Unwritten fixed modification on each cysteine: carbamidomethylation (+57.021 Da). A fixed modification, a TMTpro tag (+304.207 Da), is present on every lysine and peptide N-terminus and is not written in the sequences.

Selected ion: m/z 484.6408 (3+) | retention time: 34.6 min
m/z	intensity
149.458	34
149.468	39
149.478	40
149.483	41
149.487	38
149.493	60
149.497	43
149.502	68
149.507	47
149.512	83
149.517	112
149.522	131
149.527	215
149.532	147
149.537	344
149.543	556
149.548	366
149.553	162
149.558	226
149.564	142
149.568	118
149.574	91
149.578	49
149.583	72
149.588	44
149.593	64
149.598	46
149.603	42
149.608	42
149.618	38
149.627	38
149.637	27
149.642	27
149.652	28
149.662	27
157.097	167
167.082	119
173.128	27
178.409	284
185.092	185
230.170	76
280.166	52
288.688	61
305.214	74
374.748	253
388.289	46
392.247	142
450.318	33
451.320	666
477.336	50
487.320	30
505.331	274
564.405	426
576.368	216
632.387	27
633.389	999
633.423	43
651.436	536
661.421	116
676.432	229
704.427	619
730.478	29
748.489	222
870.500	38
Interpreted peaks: y1 = 451.320; y2 = 564.405; y3 = 651.436; y4 = 748.489; y4(2+) = 374.748; b1 = 392.247; b2 = 505.331; b3 = 576.368; b4 = 633.389; b5 = 704.427; y3-18 = 633.423; y4-18 = 730.478; b2-18 = 487.320; b7-18 = 870.500; a2 = 477.336; a5 = 676.432; internal PS-28 = 157.097; internal PS-18 = 167.082; internal PS = 185.092; cleaved tag = 305.214
Sequences that fit:
#1 SLAGAPSLK, 99%
Calculated mass: 1450.9005 Da | Intensity explained: 55% | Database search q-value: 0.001 | Taxon: Homo sapiens

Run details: The sample comes from Homo sapiens. Conditions of this sample: strain: HCT116; material: cell lysate; extract: soluble fraction after 48-58 °C heat gradient; multiplexed treatments: water control, O-acetyl-ADP-ribose, ADP-ribose, nicotinamide, NAD, AMP (1 mM each). The peptides come from proteins digested with trypsin. Spectra from Orbitrap Fusion Lumos, fragmentation method HCD.